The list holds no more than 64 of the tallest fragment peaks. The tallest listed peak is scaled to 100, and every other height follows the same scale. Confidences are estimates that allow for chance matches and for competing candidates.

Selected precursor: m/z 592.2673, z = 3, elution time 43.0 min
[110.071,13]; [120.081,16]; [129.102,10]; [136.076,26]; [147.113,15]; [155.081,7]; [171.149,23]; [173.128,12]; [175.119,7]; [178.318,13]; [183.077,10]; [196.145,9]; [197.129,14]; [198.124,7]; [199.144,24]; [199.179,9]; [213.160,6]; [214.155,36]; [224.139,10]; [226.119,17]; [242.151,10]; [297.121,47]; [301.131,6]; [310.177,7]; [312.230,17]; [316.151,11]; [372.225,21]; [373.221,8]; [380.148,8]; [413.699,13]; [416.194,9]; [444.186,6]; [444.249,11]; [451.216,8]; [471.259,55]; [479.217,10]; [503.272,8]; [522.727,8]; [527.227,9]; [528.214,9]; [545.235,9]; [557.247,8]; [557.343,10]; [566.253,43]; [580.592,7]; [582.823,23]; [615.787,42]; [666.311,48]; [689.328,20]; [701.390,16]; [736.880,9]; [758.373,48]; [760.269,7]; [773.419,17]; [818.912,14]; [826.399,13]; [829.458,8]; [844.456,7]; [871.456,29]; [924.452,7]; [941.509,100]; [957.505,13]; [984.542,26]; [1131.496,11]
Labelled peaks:
mz,ion
147.113,y1 +K
372.225,y3 +PQ
503.272,y4 +M
689.328,y6 +GE
826.399,y7 +H
413.699,y7++
479.217,y8++ +M
522.727,y9++ +S
1131.496,y10 +S
566.253,y10++
615.787,y11++ +V
666.311,y12++ +T
183.077,b2 +[-18.0106]-EA
297.121,b3 +N
444.186,b4 +F
545.235,b5 +T
129.102,y1-H2O
557.247,y10-H2O++
527.227,b5-H2O
528.214,b5-NH3
155.081,a2
416.194,a4
110.071,imm. H
120.081,imm. F
Ranking:
* [-18.0106]-EANFTVSSMHGEMPQK (favoured)
Precursor neutral mass: 1773.780 Da

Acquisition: Species listed for the study: Yarrowia lipolytica and Rhodotorula toruloides. Recorded for this sample: strain: IFO0880; material: cells; method: label-free data-dependent acquisition, Orbitrap Fusion Lumos. Digestion protease: trypsin. The fragmentation method was HCD.